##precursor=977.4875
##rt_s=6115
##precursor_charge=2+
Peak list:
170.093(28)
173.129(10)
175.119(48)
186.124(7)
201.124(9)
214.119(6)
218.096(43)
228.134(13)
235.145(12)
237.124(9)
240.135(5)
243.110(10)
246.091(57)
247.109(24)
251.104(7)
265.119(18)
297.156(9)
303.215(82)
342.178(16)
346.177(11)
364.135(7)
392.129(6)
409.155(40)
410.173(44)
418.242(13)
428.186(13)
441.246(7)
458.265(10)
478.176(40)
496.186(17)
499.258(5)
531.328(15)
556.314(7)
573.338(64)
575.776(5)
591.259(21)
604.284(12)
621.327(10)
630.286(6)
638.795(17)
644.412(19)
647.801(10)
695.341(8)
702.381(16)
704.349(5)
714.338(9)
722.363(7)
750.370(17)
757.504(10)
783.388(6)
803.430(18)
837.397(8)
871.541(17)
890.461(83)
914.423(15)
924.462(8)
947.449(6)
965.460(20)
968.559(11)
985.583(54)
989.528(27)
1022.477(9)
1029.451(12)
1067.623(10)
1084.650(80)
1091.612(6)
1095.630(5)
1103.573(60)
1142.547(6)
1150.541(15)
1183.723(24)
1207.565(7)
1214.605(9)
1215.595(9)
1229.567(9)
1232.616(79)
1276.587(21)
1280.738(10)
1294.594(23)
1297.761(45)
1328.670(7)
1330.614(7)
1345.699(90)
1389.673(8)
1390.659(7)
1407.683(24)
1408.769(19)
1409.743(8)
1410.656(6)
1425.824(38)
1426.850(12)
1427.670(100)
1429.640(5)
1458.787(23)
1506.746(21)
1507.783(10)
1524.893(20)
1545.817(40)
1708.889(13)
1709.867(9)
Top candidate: NMYSILENVSTEPTSLR
Reliability: 99%
Could also be: none close
Elemental formula: C83H136N22O30S
Precursor mass error: +4.7 ppm
Matched intensity: 42%
Bond coverage: 12 of 16
Measured neutral mass: 1952.960 Da
Residues the ladder does not order: N1-M2, P13-L16
Ion assignments: 175.119 y1, 573.338 y5, 702.381 y6, 803.430 y7, 890.461 y8, 989.528 y9, 1103.573 y10, 1232.616 y11, 1345.699 y12, 1458.787 y13, 1545.817 y14, 1708.889 y15, 246.091 b2, 409.155 b3, 496.186 b4, 722.363 b6, 556.314 y5-NH3, 1214.605 y11-H2O, 1215.595 y11-NH3, 1328.670 y12-NH3, 392.129 b3-NH3, 478.176 b4-H2O, 591.259 b5-H2O, 704.349 b6-H2O, 218.096 a2, 173.129 internal-SI-CO, 186.124 internal-NV-CO, 201.124 internal-SI, 214.119 internal-NV, 251.104 internal-YS

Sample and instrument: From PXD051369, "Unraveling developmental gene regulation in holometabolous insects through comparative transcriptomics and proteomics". Derived from Bombyx mori. Recorded for this sample: material: whole animal; time: pupa, day 3 post-pupation; stage: pupa. Cleavage enzyme: trypsin. Precursors were fragmented using HCD; instrument: Orbitrap Exploris 480.